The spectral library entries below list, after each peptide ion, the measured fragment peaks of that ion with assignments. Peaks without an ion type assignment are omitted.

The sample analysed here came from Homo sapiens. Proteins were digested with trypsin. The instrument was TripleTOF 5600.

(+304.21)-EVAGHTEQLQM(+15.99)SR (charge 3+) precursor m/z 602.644
110.07; I=1.00 imm H
175.12; I=0.12 y1
399.72; I=0.21 b5^2
434.26; I=0.74 b1
441.24; I=0.17 b6-18^2
450.24; I=0.10 b6^2
473.25; I=0.20 y4-64
505.32; I=0.10 a2
505.78; I=0.10 b7-18^2
533.31; I=0.36 b2
586.33; I=0.21 y5-64
604.37; I=0.28 b3
650.32; I=0.10 y5
661.38; I=0.73 b4
714.40; I=0.39 y6-64
778.40; I=0.12 y6
843.44; I=0.41 y7-64
907.45; I=0.08 y7
1008.49; I=0.23 y8
1156.60; I=0.15 b8
Estimated confidence: 99%

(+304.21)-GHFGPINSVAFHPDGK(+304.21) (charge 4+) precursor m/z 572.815
110.07; I=0.78 imm H
155.08; I=0.14 internal GP
213.09; I=0.08 internal PD
250.15; I=0.19 b2^2
301.15; I=0.09 internal NSV
352.20; I=0.18 b4^2
360.71; I=0.08 y4^2
362.23; I=1.00 b1
400.72; I=0.08 b5^2
429.24; I=0.06 y5^2
451.32; I=0.15 y1
471.29; I=0.31 a2
499.29; I=0.47 b2
508.34; I=0.28 y2
514.29; I=0.09 b7^2
557.80; I=0.06 b8^2
618.37; I=0.07 a3
623.36; I=0.15 y3
642.84; I=0.07 b10^2
646.37; I=0.13 b3
688.37; I=0.11 y10^2
720.41; I=0.36 y4
Estimated confidence: 99%